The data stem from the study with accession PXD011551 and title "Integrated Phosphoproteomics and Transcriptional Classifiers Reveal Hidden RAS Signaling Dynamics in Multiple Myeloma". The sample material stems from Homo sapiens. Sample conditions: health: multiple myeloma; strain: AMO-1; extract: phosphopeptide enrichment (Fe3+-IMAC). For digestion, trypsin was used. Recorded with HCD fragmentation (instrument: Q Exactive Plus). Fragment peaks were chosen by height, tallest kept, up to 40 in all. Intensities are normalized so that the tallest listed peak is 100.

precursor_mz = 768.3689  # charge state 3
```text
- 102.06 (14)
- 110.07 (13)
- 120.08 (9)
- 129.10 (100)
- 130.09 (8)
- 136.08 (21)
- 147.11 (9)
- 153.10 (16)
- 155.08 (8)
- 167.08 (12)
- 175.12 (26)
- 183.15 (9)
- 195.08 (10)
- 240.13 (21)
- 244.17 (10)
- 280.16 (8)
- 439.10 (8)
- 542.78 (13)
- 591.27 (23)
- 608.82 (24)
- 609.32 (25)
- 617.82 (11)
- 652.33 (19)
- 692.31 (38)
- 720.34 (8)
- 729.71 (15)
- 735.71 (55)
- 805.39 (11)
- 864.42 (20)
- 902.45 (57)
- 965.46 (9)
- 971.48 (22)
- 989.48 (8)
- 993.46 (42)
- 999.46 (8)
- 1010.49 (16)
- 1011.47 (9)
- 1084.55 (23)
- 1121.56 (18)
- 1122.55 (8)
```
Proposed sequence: SADRVTYAEKLS[+79.9663]PLTGQAC[+57.0215]R, fairly confident, 90%
Modifications: phosphorylation on S12 and carbamidomethylation on C19
Elemental formula: C93H156N29O35PS
Monoisotopic mass: 2302.0777 Da
Backbone bonds with an ion: 9 of 19
From protein: A-kinase anchor protein 11 (AKAP11, Q9UKA4)
Residues: 1569-1588
Observed mass: 2302.085 Da
Order not shown by the fragments: S1-A8, G16-C19
Fragment ions: y1 at 175.12, y5 at 591.27, y6 at 692.31, y7 at 805.39, y8 at 902.45, y12++ at 720.34, b8 at 864.42, b9 at 993.46, b10 at 1121.56, b11++ at 617.82, y9-H3PO4 at 971.48, y10-H3PO4 at 1084.55, y10-H3PO4++ at 542.78, b11-H2O++ at 608.82, b12-H3PO4++ at 652.33, a9 at 965.46, p-H3PO4+++ at 735.71, imm. E at 102.06, imm. Y at 136.08, b11-H2O++ 13C at 609.32